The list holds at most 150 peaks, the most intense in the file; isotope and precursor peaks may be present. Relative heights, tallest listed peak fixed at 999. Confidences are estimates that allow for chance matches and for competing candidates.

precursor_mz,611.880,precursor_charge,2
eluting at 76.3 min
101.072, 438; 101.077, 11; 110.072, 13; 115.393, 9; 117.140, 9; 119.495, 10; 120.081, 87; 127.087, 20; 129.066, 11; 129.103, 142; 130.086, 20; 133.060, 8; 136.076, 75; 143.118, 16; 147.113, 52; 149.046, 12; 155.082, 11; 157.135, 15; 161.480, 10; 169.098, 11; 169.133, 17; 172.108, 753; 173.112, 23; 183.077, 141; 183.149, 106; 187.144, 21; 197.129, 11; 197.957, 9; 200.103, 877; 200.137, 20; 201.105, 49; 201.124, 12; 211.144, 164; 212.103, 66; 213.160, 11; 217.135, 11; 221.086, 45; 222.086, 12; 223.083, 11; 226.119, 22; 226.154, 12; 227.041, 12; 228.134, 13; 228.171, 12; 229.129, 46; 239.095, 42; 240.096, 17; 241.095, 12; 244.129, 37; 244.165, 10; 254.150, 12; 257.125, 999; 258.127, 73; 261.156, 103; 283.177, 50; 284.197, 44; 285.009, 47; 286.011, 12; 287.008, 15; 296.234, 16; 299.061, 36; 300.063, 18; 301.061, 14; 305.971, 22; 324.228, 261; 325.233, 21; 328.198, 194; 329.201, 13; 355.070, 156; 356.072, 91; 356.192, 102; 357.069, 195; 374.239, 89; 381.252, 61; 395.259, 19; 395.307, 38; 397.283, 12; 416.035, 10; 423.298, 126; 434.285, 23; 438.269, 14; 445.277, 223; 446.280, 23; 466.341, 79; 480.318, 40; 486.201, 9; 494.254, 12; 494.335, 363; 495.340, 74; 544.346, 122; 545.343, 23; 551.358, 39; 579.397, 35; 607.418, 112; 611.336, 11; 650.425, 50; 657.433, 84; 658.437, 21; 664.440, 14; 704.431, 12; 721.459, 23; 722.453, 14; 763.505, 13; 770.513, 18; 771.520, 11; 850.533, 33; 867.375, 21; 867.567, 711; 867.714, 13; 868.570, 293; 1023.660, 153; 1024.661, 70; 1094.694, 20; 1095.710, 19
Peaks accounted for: 147.11 is y1+ +K, 261.16 is y2+ +N, 374.24 is y3+ +I, 445.28 is y4+ +A, 544.35 is y5+ +V, 657.43 is y6+ +I, 770.51 is y7+ +L, 867.57 is y8+ +P, 434.29 is y8++, 1023.66 is y10+ +GV, 1094.69 is y11+ +A, 129.07 is b1+ +[Carbamidomethyl]-A, 200.10 is b2+ +A, 257.13 is b3+ +G, 356.19 is b4+ +V, 129.10 is y1-H2O+, 130.09 is y1-NH3+, 244.13 is y2-NH3+, 850.53 is y8-NH3+, 101.07 is a1+, 172.11 is a2+, 229.13 is a3+, 328.20 is a4+, 169.13 is internal-VP-CO, 183.15 is internal-PL-CO, 197.13 is internal-VP, 211.14 is internal-PL, 213.16 is internal-IV, 228.13 is internal-IN, 254.15 is internal-GVP, 284.20 is internal-IVA, 324.23 is internal-PLI, 397.28 is internal-LIVA, 423.30 is internal-VPLI, 494.34 is internal-PLIVA, 607.42 is internal-PLIVAI, 173.11 is a2+ M+1, 201.11 is b2+ M+1, 258.13 is b3+ M+1, 325.23 is internal-PLI M+1, 329.20 is a4+ M+1, 446.28 is y4+ M+1, 495.34 is internal-PLIVA M+1, 658.44 is y6+ M+1, 771.52 is y7+ M+1, 868.57 is y8+ M+1, 1024.66 is y10+ M+1
Candidate peptides:
1. [Carbamidomethyl]-AAGVPLIVAINK (85%)
Elemental formula: C56H99N15O15
Calculated monoisotopic mass: 1221.7445 Da
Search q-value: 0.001
Species: Clostridioides difficile
Stretches of unproven order: none

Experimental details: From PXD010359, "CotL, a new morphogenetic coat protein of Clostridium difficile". The sample was sourced from Clostridioides difficile 630. Spore protein pellets in 8 M urea/100 mM NH4HCO3, sonicated, reduced (TCEP), alkylated (iodoacetamide), digested with Lys-C then trypsin, C18 desalted; nLC-1000 coupled to Q Exactive HF, DDA. Sample details: strain: 630; material: spores; extract: total spore proteins, urea 8 M. Proteolytic enzyme: trypsin. Recorded with HCD fragmentation (instrument: Q Exactive HF).